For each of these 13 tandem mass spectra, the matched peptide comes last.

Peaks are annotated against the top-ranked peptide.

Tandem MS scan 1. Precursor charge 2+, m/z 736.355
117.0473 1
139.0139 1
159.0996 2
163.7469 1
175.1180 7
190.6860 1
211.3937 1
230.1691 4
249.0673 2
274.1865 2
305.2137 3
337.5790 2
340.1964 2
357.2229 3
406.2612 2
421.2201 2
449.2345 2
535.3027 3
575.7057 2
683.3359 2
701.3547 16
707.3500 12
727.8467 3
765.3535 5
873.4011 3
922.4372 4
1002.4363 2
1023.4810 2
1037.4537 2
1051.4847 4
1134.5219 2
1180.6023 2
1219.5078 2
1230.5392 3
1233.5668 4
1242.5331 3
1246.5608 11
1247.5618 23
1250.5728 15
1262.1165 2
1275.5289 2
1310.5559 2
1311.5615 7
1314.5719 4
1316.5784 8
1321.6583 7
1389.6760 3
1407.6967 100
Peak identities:
y1 +R 175.1180
y2 +V 274.1865
y3 +M[+15.9949] 421.2201
y6 +SQE 765.3535
b1 +[+304.2071]-T 406.2612
b2 +E 535.3027
b4 +GD 707.3500
b6 +SQ 922.4372
b7 +E 1051.4847
y3-CH4SO 357.2229
y6-CH4SO 701.3547
y8-CH4SO 873.4011
b8-CH4SO 1134.5219
a7 1023.4810
cleaved tag 305.2137
Top candidate: [+304.2071]-TEGDSQEM[+15.9949]VR (probable)
Molecular formula: C52[13C]7H99N15[15N]2O24S
Bonds covered: 7 of 9
Measured neutral mass: 1470.695 Da
Stretches of unproven order: G3-D4, S5-Q6

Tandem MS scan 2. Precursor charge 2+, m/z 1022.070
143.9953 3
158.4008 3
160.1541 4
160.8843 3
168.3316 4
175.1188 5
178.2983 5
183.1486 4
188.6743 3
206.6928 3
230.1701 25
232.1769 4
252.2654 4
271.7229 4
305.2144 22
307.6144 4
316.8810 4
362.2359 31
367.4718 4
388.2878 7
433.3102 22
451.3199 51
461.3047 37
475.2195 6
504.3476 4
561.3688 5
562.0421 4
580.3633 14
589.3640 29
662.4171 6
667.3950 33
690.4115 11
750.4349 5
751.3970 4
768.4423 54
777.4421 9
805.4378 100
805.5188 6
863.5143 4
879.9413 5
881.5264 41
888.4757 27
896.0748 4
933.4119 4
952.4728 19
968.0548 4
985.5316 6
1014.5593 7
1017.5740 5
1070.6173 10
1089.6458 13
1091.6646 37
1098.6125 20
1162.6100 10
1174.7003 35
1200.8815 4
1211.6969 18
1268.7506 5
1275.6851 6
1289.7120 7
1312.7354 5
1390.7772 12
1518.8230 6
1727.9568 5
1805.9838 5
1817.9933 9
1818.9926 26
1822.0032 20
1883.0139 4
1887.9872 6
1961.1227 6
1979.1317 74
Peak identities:
y1 +K[+304.2071] 451.3199
y2 +E 580.3633
y3 +S 667.3950
y4 +T 768.4423
y5 +I 881.5264
y7 +PI 1091.6646
b1 +[+304.2071]-G 362.2359
b2 +V 461.3047
b3 +Q 589.3640
b4 +T 690.4115
b5 +D 805.4378
b6 +M[+15.9949] 952.4728
b8 +PI 1162.6100
b9 +I 1275.6851
y4-H2O 750.4349
y5-H2O 863.5143
y8-CH4SO 1174.7003
y10-CH4SO 1390.7772
b6-CH4SO 888.4757
b7-CH4SO 985.5316
b8-CH4SO 1098.6125
b9-CH4SO 1211.6969
b10-CH4SO 1312.7354
a2 433.3102
a3 561.3688
a4 662.4171
a5 777.4421
cleaved tag 305.2144
Top candidate: [+304.2071]-GVQTDM[+15.9949]PIITSEK[+304.2071] (secure)
Molecular formula: C76[13C]14H153N17[15N]4O29S
Bonds covered: 11 of 12
Measured neutral mass: 2042.125 Da
Stretches of unproven order: P7-I8

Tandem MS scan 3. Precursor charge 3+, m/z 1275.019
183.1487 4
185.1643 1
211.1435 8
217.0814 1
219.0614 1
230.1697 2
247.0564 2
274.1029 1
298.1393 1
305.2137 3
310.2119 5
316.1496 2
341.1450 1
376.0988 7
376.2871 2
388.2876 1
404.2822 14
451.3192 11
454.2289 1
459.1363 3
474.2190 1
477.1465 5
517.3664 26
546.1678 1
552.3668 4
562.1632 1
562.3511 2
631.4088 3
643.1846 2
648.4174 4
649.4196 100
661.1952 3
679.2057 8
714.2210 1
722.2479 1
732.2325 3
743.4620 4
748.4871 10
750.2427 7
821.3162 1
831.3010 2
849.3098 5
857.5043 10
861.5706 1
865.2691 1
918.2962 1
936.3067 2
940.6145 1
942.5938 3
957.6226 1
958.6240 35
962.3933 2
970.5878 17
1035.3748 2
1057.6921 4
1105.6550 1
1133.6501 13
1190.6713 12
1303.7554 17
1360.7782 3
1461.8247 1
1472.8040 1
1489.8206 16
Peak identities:
y1 +K[+304.2071] 451.3192
y2 +T 552.3668
y3 +P 649.4196
y4 +V 748.4871
y5 +L 861.5706
y6 +P 958.6240
y7 +V 1057.6921
b1 +[+304.2071]-V 404.2822
b2 +L 517.3664
b4 +PE 743.4620
b5 +N 857.5043
b6 +I 970.5878
b7 +Y 1133.6501
b8 +G 1190.6713
b9 +I 1303.7554
b10 +G 1360.7782
b11 +E 1489.8206
y3-H2O 631.4088
y6-H2O 940.6145
b11-NH3 1472.8040
a1 376.2871
a6 942.5938
a7 1105.6550
a11 1461.8247
internal LP-CO 183.1487
internal LP 211.1435
internal SE 217.0814
internal PC[+45.9877]-CO 219.0614
internal PC[+45.9877] 247.0564
internal SDA 274.1029
internal VSE-H2O 298.1393
internal VPL 310.2119
internal VSE 316.1496
internal PEN 341.1450
internal EPC[+45.9877] 376.0988
internal LPEN 454.2289
internal PC[+45.9877]ET 477.1465
internal PC[+45.9877]ETSD 679.2057
cleaved tag 305.2137
Top candidate: [+304.2071]-VLPENIYGIGEPC[+45.9877]ETSDAVLVSEVPLVPTK[+304.2071] (probable)
Measured neutral mass: 3822.035 Da

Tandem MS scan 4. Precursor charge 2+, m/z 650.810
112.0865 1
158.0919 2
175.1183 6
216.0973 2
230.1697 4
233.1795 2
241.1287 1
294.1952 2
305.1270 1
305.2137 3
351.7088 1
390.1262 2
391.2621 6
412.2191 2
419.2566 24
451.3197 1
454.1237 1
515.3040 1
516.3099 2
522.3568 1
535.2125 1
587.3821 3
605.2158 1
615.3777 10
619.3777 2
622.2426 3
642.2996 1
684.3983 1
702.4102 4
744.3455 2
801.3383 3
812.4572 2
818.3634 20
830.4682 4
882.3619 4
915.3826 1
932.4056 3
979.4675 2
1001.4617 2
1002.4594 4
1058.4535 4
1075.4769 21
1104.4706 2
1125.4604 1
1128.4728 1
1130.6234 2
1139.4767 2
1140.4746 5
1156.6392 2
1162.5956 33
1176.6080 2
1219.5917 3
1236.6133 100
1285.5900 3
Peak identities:
y1 +R 175.1183
y7 882.3619
b1 +[+304.2071]-N 419.2566
b2 +P 516.3099
b3 +V 615.3777
b4 +S 702.4102
b5 +Q 830.4682
b6 +C[+45.9877] 979.4675
y1-NH3 158.0919
y2-NH3 305.1270
y3-NH3 454.1237
y4-CH4SO 535.2125
y5-CH4SO 622.2426
y7-CH4SO 818.3634
b4-H2O 684.3983
b5-H2O 812.4572
a1 391.2621
a3 587.3821
prec-NH3^2+ 642.2996
internal PVSQ 412.2191
immonium R-NH3 112.0865
cleaved tag 305.2137
Top candidate: [+304.2071]-NPVSQC[+45.9877]M[+15.9949]R (probable)
Measured neutral mass: 1299.605 Da

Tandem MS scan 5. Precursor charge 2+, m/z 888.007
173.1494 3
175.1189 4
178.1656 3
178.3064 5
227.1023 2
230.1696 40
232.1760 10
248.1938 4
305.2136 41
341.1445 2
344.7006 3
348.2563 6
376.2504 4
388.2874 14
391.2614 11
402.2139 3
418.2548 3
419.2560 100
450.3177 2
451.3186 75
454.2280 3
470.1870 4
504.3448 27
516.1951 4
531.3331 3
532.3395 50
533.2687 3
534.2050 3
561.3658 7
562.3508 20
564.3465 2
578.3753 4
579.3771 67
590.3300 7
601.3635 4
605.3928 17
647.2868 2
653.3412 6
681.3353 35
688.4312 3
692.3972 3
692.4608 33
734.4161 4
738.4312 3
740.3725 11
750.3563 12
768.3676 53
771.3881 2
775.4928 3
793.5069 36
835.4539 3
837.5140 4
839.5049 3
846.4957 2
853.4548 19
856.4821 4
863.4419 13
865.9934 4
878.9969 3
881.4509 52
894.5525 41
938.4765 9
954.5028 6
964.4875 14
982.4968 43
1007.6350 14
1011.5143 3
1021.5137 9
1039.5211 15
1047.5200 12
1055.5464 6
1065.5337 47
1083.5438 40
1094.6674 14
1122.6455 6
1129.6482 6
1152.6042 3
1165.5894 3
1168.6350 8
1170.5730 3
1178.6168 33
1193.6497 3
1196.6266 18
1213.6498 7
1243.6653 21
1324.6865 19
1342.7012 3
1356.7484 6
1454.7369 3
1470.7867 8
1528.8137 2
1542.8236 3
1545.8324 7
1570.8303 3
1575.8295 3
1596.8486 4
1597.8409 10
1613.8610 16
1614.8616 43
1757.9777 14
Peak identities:
y1 +K[+304.2071] 451.3186
y2 +Q 579.3771
y3 +I 692.4608
y4 +T 793.5069
y5 +T 894.5525
y6 +L 1007.6350
y7 +S 1094.6674
y8 +C[+45.9877] 1243.6653
y9 +I 1356.7484
b1 +[+304.2071]-N 419.2560
b2 +I 532.3395
b3 +C[+45.9877] 681.3353
b4 +S 768.3676
b5 +L 881.4509
b6 +T 982.4968
b7 +T 1083.5438
b8 +I 1196.6266
b9 +Q 1324.6865
y2-H2O 561.3658
y2-NH3 562.3508
y4-H2O 775.4928
b4-H2O 750.3563
b5-H2O 863.4419
b6-H2O 964.4875
b7-H2O 1065.5337
b8-H2O 1178.6168
a1 391.2614
a2 504.3448
a3 653.3412
a4 740.3725
a5 853.4548
a6 954.5028
a7 1055.5464
a8 1168.6350
prec-H2O^2+ 878.9969
cleaved tag 305.2136
Top candidate: [+304.2071]-NIC[+45.9877]SLTTIQK[+304.2071] (probable)
Measured neutral mass: 1773.999 Da

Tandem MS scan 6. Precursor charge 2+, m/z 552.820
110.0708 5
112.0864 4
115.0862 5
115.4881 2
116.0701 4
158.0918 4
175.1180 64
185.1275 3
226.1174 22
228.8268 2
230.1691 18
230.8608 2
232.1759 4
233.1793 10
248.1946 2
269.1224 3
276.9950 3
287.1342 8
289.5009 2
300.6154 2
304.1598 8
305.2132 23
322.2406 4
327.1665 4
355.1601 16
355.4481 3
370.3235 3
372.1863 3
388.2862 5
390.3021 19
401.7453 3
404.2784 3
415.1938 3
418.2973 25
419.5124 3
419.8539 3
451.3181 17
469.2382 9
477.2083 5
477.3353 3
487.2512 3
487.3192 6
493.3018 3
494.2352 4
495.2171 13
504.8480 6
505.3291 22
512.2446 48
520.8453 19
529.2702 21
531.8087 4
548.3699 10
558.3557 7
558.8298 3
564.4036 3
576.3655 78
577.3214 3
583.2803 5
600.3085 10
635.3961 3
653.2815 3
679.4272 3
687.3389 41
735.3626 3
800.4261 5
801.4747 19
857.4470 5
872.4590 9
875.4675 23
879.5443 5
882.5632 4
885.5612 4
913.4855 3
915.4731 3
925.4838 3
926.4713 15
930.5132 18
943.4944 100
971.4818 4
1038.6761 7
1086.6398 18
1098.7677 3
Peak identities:
y1 +R 175.1180
y2 +E 304.1598
y4 +PQ 529.2702
y5 +A 600.3085
y6 +S 687.3389
b1 +[+304.2071]-I 418.2973
b2 +S 505.3291
b3 +A 576.3655
b5 +PQ 801.4747
b6 +E 930.5132
y1-NH3 158.0918
y2-NH3 287.1342
y3-NH3 415.1938
y4-NH3 512.2446
y5-NH3 583.2803
b2-H2O 487.3192
b3-H2O 558.3557
b6-NH3 913.4855
a1 390.3021
a2 477.3353
a3 548.3699
internal PQ 226.1174
internal PQE 355.1601
immonium R-NH3 112.0864
cleaved tag 305.2132
Top candidate: [+304.2071]-ISAPQER (probable)
Molecular formula: C41[13C]7H82N12[15N]2O15
Bonds covered: 5 of 6
Measured neutral mass: 1103.625 Da
Stretches of unproven order: P4-Q5

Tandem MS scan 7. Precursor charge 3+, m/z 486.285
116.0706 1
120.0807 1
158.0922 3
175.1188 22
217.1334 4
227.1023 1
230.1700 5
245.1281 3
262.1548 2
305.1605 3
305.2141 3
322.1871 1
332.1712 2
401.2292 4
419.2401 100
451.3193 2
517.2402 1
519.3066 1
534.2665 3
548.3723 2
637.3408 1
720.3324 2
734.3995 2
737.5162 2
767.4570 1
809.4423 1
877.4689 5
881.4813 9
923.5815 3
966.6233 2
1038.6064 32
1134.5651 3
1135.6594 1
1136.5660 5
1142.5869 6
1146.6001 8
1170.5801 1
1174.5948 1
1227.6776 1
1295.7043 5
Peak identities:
y1 +R 175.1188
y2 +F 322.1871
y3 +P 419.2401
y4 +D 534.2665
y6 +GE 720.3324
b1 +[+304.2071]-K[+304.2071] 737.5162
b3 +GE 923.5815
b4 +D 1038.6064
b5 +P 1135.6594
y1-NH3 158.0922
y2-NH3 305.1605
y3-H2O 401.2292
y4-NH3 517.2402
internal PF-CO 217.1334
internal PF 245.1281
immonium F 120.0807
cleaved tag 305.2141
Top candidate: [+304.2071]-K[+304.2071]GEDPFR (secure)
Molecular formula: C53[13C]14H107N13[15N]4O18
Bonds covered: 5 of 6
Measured neutral mass: 1455.833 Da
Stretches of unproven order: G2-E3

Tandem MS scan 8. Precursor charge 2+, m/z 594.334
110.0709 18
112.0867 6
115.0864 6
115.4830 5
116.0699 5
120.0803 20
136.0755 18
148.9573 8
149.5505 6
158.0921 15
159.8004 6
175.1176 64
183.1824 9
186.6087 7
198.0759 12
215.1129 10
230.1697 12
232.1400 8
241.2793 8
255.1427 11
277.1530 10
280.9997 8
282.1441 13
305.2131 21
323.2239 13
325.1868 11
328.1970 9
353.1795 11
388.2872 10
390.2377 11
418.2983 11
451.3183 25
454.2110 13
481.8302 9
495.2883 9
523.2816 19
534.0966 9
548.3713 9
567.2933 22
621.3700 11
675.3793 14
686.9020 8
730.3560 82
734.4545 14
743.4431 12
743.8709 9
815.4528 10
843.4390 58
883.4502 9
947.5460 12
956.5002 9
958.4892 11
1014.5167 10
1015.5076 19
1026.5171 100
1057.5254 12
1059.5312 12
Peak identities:
y1 +R 175.1176
y2 +G 232.1400
y5 +YLI 621.3700
y6 +L 734.4545
b1 +[+304.2071]-C[+45.9877] 454.2110
b2 +L 567.2933
b3 +Y 730.3560
b4 +L 843.4390
y1-NH3 158.0921
y2-NH3 215.1129
y3-NH3 328.1970
internal LYL 390.2377
immonium R-NH3 112.0867
immonium Y 136.0755
cleaved tag 305.2131
Top candidate: [+304.2071]-C[+45.9877]LYLIGR (probable)
Measured neutral mass: 1186.653 Da

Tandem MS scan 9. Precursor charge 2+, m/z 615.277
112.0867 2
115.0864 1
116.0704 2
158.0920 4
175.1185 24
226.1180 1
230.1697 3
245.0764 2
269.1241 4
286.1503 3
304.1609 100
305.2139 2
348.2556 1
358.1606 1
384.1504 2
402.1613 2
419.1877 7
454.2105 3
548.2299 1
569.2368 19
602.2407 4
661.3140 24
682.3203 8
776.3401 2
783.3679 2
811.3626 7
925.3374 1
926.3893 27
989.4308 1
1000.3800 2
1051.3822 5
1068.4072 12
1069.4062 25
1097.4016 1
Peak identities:
y1 +R 175.1185
y2 +E 304.1609
y3 +D 419.1877
y4 +E 548.2299
y5 +L 661.3140
y6 +D 776.3401
b1 +[+304.2071]-C[+45.9877] 454.2105
b2 +D 569.2368
b3 +L 682.3203
b4 +E 811.3626
b5 +D 926.3893
y1-NH3 158.0920
y2-H2O 286.1503
y3-NH3 402.1613
a4 783.3679
internal ED 245.0764
internal DLE 358.1606
immonium R-NH3 112.0867
cleaved tag 305.2139
Top candidate: [+304.2071]-C[+45.9877]DLEDER (probable)
Measured neutral mass: 1228.539 Da

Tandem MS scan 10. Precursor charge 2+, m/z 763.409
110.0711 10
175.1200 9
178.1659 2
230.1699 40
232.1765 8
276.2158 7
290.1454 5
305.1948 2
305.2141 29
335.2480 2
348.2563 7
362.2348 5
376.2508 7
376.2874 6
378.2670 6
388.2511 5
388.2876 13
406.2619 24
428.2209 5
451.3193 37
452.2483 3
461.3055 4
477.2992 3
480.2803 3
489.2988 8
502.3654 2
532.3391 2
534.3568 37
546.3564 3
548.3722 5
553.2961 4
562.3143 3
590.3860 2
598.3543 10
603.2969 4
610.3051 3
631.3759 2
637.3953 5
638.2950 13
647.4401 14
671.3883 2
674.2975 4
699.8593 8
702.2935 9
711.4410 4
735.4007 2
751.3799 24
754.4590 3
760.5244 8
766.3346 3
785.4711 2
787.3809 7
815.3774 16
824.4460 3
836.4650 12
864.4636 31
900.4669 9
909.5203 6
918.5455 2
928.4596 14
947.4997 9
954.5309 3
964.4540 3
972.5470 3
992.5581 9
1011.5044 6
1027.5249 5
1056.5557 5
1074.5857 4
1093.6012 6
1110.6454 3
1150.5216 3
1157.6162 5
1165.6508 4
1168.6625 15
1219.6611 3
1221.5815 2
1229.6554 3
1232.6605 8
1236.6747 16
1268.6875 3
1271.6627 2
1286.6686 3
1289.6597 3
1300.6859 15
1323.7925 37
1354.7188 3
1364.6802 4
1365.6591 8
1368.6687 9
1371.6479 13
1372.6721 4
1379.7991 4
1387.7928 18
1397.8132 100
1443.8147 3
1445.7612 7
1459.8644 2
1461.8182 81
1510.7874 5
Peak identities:
y1 +K[+304.2071] 451.3193
y2 +M[+15.9949] 598.3543
y3 +I 711.4410
b1 +[+304.2071]-T 406.2619
b2 +M[+15.9949] 553.2961
b3 +C[+45.9877] 702.2935
b4 +L 815.3774
b5 +I 928.4596
y2-CH4SO 534.3568
y3-CH4SO 647.4401
y4-CH4SO 760.5244
y5-CH4SO 909.5203
y6-CH4SO 1056.5557
b2-CH4SO 489.2988
b3-CH4SO 638.2950
b4-CH4SO 751.3799
b5-CH4SO 864.4636
b6-CH4SO 1011.5044
a1 378.2670
a3 674.2975
a4 787.3809
a5 900.4669
cleaved tag 305.2141
Top candidate: [+304.2071]-TM[+15.9949]C[+45.9877]LIM[+15.9949]K[+304.2071] (probable)
Measured neutral mass: 1524.803 Da

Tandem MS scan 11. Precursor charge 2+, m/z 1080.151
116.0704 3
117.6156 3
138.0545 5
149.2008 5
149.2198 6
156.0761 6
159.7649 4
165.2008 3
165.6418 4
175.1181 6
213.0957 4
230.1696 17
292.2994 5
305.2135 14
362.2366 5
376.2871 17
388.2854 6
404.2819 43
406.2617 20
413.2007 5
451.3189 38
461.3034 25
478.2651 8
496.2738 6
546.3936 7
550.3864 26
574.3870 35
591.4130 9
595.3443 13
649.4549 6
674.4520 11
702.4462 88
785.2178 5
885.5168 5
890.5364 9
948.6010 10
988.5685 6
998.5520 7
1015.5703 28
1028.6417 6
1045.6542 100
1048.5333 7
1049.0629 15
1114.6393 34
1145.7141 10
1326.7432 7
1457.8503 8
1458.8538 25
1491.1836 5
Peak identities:
y1 +K[+304.2071] 451.3189
y2 +V 550.3864
y3 +V 649.4549
y6 +PTT 948.6010
y7 +P 1045.6542
y11 1457.8503
b1 +[+304.2071]-V 404.2819
b2 +G 461.3034
b3 +L 574.3870
b4 +Q 702.4462
b7 +PSE 1015.5703
b8 +V 1114.6393
b7-NH3 998.5520
a1 376.2871
a3 546.3936
a4 674.4520
internal PSEV 413.2007
internal PPTTV 496.2738
internal PPTTVV 595.3443
cleaved tag 305.2135
Top candidate: [+304.2071]-VGLQPSEVPPTTVVK[+304.2071] (secure)
Molecular formula: C86[13C]14H169N19[15N]4O28
Bonds covered: 10 of 14
Measured neutral mass: 2158.287 Da
Stretches of unproven order: P5-E7, P10-T12

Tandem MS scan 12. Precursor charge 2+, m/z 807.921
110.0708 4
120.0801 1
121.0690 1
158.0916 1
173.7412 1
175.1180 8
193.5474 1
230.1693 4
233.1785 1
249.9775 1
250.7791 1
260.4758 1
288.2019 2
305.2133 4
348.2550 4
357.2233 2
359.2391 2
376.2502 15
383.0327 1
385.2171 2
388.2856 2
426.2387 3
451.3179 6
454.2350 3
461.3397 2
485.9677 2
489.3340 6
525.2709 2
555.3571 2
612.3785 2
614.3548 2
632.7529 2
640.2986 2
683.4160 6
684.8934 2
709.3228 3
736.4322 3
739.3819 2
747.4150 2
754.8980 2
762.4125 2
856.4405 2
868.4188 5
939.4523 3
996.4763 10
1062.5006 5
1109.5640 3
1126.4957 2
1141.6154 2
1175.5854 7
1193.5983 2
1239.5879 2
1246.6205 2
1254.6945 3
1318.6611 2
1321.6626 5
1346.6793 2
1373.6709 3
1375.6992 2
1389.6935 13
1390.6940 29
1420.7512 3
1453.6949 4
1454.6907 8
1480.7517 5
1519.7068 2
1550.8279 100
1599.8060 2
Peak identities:
y1 +R 175.1180
y2 +L 288.2019
y3 +A 359.2391
y7 747.4150
y10 +C[+45.9877]TE 1126.4957
y11 +I 1239.5879
b1 +[+304.2071]-A 376.2502
b2 +I 489.3340
b4 +C[+45.9877]T 739.3819
b5 +E 868.4188
b6 +A 939.4523
b7 +G 996.4763
b8 +L 1109.5640
y1-NH3 158.0916
y5-CH4SO 555.3571
y6-CH4SO 612.3785
y7-CH4SO 683.4160
y10-CH4SO 1062.5006
y11-CH4SO 1175.5854
a1 348.2550
a2 461.3397
cleaved tag 305.2133
Top candidate: [+304.2071]-AIC[+45.9877]TEAGLM[+15.9949]ALR (probable)
Measured neutral mass: 1613.827 Da

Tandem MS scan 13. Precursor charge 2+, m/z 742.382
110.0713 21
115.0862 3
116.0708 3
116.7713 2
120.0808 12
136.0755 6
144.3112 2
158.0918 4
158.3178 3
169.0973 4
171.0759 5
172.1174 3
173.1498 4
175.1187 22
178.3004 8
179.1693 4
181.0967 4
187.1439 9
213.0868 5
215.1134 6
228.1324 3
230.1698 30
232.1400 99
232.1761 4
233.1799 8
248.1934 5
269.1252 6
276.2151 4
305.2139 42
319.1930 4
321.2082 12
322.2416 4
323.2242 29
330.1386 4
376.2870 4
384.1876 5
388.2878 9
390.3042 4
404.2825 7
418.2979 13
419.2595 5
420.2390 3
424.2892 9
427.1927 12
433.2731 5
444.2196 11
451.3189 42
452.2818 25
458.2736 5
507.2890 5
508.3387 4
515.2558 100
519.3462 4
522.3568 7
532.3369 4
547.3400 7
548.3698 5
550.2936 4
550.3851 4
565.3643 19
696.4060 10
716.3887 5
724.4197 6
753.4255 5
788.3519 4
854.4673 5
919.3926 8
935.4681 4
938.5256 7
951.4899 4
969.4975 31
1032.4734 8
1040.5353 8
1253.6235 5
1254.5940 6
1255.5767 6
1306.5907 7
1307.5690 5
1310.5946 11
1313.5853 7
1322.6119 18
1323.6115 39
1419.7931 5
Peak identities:
y1 +R 175.1187
y2 +G 232.1400
y4 +PD 444.2196
y5 +A 515.2558
y8 +GTD 788.3519
y9 +M 919.3926
y10 +L 1032.4734
b1 +[+304.2071]-F 452.2818
b2 +L 565.3643
b3 +M 696.4060
b4 +G 753.4255
b5 +T 854.4673
b6 +D 969.4975
b7 +A 1040.5353
y1-NH3 158.0918
y2-NH3 215.1134
y3-NH3 330.1386
y4-NH3 427.1927
b6-H2O 951.4899
a1 424.2892
internal AP 169.0973
internal PD 213.0868
immonium F 120.0808
cleaved tag 305.2139
Top candidate: [+304.2071]-FLMGTDAPDGR (secure)
Molecular formula: C58[13C]7H103N15[15N]2O20S
Bonds covered: 9 of 10
Measured neutral mass: 1482.749 Da
Stretches of unproven order: P8-D9

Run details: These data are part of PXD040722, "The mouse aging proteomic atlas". The sample material stems from Mus musculus. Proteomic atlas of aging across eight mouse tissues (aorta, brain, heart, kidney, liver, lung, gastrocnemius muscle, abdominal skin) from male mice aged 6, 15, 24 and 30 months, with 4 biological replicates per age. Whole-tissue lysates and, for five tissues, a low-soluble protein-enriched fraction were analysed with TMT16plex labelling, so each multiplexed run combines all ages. Peptides were generated by digestion with trypsin. Data acquired on Orbitrap Fusion Lumos.